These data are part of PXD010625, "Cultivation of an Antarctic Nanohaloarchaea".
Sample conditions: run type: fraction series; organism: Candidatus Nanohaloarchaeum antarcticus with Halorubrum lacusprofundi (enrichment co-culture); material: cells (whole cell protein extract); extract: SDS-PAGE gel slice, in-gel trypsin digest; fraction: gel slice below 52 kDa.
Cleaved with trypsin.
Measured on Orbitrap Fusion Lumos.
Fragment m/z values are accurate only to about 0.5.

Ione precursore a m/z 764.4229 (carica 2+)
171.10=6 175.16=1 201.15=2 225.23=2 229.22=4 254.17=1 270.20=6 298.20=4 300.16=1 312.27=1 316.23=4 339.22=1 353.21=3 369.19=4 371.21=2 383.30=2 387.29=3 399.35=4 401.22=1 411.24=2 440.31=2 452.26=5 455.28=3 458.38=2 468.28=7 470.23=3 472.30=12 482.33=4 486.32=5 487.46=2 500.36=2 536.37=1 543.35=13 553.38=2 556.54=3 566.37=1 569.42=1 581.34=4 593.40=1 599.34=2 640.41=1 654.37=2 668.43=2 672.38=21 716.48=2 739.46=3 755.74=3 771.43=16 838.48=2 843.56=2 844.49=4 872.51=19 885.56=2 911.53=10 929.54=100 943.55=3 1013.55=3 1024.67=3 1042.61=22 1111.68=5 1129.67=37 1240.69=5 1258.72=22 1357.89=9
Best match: AVVESIGTVEAPVTR
Estimated confidence: 99%
Modified residues: none | Chemical formula: C66H114N18O23 | Share of listed intensity explained: 79%
Peak identities: y1 (175.16) | y4 (472.30) | y5 (543.35) | y6 (672.38) | y7 (771.43) | y8 (872.51) | y9 (929.54) | y10 (1042.61) | y11 (1129.67) | y12 (1258.72) | y13 (1357.89) | b2 (171.10) | b3 (270.20) | b4 (399.35) | b5 (486.32) | b6 (599.34) | y4-17 (455.28) | y9-18 (911.53) | y10-18 (1024.67) | y11-18 (1111.68) | y12-18 (1240.69) | b5-18 (468.28) | b6-18 (581.34) | b8-18 (739.46) | b9-18 (838.48) | b5 M+1 (487.46)